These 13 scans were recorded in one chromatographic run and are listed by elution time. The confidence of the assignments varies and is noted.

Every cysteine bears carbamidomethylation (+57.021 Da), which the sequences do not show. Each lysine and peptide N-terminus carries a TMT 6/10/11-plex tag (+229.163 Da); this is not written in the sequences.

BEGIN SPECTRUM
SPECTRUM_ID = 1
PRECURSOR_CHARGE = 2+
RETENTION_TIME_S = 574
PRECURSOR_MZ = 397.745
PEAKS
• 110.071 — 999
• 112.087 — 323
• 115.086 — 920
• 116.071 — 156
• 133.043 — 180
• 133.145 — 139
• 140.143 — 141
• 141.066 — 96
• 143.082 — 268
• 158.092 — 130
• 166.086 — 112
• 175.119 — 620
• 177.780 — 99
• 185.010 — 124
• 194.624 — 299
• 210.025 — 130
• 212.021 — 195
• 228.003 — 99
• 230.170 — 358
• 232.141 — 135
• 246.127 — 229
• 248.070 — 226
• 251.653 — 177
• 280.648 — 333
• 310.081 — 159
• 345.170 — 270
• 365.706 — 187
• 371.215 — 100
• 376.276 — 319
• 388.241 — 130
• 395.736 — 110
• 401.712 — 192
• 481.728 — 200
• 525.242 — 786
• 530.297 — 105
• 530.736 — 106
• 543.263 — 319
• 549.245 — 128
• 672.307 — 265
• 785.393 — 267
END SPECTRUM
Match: no peptide assigned
Precursor neutral mass: 793.475 Da

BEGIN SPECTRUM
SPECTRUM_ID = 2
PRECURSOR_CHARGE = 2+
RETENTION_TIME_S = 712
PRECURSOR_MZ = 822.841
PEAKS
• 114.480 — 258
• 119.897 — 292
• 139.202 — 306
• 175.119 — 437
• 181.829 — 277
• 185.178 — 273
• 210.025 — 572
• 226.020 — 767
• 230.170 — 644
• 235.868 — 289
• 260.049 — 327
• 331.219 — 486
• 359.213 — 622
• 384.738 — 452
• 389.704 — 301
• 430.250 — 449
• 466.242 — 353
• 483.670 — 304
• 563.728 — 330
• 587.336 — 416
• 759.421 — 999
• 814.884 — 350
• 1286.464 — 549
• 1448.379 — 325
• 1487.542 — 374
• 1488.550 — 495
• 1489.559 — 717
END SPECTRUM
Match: EASCSSNCAGCGR (fair)
Precursor neutral mass: 1643.667 Da
Peak annotations:
* 175.119 = y1 +R
* 1286.464 = y12
* 359.213 = b1 +E
* 430.250 = b2 +A
* 331.219 = a1
* 230.170 = cleaved tag

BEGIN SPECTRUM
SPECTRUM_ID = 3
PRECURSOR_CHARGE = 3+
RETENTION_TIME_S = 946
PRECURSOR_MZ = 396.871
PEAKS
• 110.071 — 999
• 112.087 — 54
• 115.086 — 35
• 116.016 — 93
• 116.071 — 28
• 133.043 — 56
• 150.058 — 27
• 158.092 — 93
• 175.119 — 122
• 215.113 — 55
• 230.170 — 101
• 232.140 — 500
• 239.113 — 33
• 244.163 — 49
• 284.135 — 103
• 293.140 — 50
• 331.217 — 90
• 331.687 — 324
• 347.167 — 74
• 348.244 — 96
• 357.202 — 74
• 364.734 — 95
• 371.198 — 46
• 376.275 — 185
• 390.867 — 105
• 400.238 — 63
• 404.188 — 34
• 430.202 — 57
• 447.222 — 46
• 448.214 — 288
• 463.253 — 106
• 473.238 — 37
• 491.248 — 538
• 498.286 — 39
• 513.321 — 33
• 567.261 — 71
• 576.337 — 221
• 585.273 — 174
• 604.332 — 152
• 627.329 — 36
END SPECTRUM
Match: no peptide assigned
Precursor neutral mass: 1187.591 Da

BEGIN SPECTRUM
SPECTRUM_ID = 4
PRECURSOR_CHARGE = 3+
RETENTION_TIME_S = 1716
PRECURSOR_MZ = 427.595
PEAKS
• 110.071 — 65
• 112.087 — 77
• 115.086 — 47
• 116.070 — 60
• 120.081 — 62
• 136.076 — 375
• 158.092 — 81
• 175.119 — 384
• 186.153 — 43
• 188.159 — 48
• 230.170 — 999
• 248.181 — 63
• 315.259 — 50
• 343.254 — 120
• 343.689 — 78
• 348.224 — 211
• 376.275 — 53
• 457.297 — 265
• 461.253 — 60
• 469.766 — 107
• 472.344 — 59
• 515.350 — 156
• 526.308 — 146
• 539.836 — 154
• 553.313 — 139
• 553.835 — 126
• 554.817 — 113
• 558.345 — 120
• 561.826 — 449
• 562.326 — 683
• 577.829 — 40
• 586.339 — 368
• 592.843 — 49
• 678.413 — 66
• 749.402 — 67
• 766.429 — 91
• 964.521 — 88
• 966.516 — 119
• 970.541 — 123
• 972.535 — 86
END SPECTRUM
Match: unassigned
Precursor neutral mass: 1279.763 Da

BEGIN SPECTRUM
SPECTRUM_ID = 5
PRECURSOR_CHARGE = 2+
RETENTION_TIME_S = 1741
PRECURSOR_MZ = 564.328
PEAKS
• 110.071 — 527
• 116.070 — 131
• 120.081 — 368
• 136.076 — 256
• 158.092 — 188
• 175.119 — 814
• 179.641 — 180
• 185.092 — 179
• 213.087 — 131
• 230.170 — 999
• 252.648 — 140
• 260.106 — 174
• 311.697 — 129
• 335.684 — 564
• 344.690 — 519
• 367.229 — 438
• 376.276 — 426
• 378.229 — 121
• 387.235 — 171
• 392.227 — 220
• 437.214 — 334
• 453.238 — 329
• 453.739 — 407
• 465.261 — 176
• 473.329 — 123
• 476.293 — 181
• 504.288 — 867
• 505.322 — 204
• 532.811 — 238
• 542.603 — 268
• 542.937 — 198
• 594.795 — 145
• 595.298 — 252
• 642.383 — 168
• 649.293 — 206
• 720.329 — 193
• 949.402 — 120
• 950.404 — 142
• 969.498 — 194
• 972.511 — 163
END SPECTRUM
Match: no peptide assigned
Precursor neutral mass: 1126.641 Da

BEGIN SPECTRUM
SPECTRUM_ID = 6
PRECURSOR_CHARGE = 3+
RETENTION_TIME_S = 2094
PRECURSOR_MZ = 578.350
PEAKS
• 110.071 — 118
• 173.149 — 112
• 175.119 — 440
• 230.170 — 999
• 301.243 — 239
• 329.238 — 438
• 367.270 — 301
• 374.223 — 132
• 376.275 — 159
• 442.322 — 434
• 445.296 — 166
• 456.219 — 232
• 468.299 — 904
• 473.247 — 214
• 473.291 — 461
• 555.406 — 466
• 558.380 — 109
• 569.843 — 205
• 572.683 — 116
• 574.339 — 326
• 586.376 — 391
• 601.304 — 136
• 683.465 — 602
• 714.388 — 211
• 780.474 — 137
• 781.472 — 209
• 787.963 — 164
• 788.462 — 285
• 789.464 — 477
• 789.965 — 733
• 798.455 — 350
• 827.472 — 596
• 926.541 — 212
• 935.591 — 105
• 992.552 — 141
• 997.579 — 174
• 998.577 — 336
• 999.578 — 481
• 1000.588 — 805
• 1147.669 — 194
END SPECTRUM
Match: unknown
Precursor neutral mass: 1732.028 Da

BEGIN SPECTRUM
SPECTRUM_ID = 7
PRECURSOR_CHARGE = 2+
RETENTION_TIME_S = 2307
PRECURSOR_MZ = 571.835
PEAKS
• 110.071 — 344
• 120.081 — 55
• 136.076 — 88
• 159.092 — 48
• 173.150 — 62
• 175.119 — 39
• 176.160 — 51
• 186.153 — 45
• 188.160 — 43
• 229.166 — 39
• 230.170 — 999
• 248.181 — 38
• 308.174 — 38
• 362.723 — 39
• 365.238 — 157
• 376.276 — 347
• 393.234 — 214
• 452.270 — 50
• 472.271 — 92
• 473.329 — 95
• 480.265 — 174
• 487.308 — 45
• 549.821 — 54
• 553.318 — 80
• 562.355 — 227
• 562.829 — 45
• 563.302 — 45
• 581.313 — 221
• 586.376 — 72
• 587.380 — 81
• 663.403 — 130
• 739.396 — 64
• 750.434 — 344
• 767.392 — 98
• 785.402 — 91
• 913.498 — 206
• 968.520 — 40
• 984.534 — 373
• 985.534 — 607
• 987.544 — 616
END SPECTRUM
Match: not identified
Precursor neutral mass: 1141.655 Da

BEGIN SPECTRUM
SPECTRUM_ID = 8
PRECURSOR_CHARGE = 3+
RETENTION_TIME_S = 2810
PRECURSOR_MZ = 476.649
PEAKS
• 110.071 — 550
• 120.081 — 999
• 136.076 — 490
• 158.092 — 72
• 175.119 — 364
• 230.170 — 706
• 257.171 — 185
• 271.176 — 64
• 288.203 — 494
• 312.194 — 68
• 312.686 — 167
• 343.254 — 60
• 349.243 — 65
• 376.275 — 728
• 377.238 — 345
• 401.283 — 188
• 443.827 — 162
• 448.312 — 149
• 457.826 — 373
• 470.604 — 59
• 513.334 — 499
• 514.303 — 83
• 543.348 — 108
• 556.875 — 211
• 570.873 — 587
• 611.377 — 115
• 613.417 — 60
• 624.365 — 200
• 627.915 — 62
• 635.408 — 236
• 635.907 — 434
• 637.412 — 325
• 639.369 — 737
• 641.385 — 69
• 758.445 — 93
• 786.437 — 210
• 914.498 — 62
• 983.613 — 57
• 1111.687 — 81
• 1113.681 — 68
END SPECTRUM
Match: ITKLPELR (fair)
Precursor neutral mass: 1426.925 Da
Peak annotations:
* 175.119 = y1 +R
* 288.203 = y2 +L
* 514.303 = y4 +PE
* 543.348 = y7++ +TKL
* 343.254 = b1 +I
* 401.283 = b3++ +TK
* 457.826 = b4++ +L
* 570.873 = b6++ +PE
* 158.092 = y1-NH3
* 271.176 = y2-NH3
* 230.170 = cleaved tag

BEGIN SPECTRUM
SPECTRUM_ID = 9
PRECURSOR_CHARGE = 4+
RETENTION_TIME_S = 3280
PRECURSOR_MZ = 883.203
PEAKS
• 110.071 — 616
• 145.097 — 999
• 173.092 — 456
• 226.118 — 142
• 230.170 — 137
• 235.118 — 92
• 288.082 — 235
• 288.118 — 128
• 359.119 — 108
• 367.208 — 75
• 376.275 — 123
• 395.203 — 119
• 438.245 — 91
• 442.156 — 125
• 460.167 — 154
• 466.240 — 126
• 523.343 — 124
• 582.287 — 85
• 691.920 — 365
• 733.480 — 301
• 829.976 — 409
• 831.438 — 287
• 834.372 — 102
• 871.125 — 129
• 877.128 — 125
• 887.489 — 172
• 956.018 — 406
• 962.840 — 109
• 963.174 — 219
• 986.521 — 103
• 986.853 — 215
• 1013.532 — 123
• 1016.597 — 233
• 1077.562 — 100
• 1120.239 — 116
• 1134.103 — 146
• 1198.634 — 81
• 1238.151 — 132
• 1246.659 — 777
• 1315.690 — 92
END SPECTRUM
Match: none found
Precursor neutral mass: 3528.783 Da

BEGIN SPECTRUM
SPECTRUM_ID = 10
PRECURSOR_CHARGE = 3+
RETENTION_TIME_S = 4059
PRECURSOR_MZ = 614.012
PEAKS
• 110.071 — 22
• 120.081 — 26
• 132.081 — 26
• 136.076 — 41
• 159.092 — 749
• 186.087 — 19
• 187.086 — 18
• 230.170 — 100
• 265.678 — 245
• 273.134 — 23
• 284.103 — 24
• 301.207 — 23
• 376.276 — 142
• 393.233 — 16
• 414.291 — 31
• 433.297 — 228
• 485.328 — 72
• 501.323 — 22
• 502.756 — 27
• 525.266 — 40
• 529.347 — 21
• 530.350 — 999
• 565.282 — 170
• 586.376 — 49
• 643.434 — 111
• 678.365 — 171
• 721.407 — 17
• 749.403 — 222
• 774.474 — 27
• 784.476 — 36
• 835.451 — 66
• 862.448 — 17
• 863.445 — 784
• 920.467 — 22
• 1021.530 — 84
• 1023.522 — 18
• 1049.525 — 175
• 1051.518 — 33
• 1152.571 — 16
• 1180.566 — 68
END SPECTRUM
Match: none found
Precursor neutral mass: 1839.014 Da

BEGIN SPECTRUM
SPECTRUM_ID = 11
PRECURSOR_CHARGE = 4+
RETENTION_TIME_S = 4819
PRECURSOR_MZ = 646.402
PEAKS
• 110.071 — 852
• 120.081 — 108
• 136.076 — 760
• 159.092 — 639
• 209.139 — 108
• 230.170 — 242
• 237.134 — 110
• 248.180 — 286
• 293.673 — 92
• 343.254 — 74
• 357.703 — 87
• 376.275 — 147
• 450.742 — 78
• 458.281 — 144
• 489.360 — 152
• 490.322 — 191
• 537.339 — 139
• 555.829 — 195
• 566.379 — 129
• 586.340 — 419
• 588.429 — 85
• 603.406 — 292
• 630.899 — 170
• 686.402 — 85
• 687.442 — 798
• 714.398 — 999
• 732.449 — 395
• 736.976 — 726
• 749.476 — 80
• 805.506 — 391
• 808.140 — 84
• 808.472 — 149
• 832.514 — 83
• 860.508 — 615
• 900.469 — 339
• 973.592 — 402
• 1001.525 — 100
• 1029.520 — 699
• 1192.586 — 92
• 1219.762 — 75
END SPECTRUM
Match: unidentified
Precursor neutral mass: 2581.579 Da

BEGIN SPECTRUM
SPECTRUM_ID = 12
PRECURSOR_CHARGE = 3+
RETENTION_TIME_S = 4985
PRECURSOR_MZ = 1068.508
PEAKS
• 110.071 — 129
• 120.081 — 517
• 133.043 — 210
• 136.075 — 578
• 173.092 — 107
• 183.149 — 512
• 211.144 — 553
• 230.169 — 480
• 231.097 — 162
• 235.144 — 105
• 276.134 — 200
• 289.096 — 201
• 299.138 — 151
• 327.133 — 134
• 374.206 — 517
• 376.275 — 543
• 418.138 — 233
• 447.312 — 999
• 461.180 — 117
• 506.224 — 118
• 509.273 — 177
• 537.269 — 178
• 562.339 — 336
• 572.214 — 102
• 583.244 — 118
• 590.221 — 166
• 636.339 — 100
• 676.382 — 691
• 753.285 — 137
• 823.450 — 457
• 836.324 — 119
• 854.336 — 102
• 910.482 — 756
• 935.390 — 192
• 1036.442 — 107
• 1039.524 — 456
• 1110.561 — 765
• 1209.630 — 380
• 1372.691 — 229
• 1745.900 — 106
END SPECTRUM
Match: not identified
Precursor neutral mass: 3202.502 Da

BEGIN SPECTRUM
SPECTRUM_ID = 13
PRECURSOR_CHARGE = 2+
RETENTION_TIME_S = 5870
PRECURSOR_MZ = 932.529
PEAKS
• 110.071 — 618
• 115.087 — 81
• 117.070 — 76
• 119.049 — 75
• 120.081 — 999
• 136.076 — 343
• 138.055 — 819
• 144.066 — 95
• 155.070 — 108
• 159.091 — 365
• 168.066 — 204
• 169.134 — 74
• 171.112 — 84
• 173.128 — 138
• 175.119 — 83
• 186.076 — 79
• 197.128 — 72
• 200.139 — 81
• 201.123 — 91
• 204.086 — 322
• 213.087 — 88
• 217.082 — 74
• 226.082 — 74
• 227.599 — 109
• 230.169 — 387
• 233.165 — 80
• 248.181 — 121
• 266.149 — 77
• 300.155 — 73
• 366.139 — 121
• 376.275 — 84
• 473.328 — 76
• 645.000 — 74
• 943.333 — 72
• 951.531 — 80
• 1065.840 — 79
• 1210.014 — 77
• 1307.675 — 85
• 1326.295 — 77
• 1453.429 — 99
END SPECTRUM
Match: unidentified
Precursor neutral mass: 1863.043 Da

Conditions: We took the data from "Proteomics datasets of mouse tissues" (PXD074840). Source organism: Mus musculus. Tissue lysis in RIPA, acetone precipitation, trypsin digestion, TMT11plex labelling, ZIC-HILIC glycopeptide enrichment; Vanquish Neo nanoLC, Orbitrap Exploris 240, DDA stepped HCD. Experimental condition: strain: C57BL/6N; sex: male and female mixed in TMT set. The proteins underwent trypsin digestion. Spectra were acquired by HCD fragmentation; the instrument was Orbitrap Exploris 240.